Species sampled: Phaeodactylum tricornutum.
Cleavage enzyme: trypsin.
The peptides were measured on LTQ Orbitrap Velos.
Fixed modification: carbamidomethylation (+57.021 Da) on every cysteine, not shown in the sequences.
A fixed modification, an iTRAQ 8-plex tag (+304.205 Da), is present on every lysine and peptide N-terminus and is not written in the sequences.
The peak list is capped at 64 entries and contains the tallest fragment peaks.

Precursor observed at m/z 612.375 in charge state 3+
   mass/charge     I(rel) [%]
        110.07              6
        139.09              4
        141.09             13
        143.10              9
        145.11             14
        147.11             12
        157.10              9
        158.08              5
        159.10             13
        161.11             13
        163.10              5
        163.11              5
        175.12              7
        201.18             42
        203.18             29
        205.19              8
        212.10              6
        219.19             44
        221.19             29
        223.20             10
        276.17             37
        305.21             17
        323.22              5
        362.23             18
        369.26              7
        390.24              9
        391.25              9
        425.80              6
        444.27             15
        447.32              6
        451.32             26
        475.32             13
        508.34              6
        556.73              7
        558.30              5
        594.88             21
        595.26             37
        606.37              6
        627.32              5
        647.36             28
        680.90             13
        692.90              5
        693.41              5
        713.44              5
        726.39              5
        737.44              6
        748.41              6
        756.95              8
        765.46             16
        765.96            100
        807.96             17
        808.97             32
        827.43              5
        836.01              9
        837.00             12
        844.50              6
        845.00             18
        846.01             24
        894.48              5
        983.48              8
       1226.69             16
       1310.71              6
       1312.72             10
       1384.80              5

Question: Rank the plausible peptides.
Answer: GIGDTFGKK
Match confidence: 0.98

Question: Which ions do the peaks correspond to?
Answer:
  451.32 y(1)
  594.88 y(5)++
  680.90 y(7)++
  737.44 y(8)++
  362.23 b(1)
  475.32 b(2)
  647.36 b(4)
  748.41 b(5)
  1384.80 b(8)
  692.90 b(8)++
  447.32 a(2)
  606.37 precursor-H2O+++
  305.21 cleaved tag
  693.41 b(8)++ iso1

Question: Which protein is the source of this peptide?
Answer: Uncharacterized protein (PTTT1_LOCUS47405, A0A8J9TED3), residues 27 to 35.

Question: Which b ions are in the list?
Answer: b1, b2, b4, b5 and b8.

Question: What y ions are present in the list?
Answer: y1, y5, y7 and y8.

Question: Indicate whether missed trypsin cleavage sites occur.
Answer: Uncut after K8; total 1.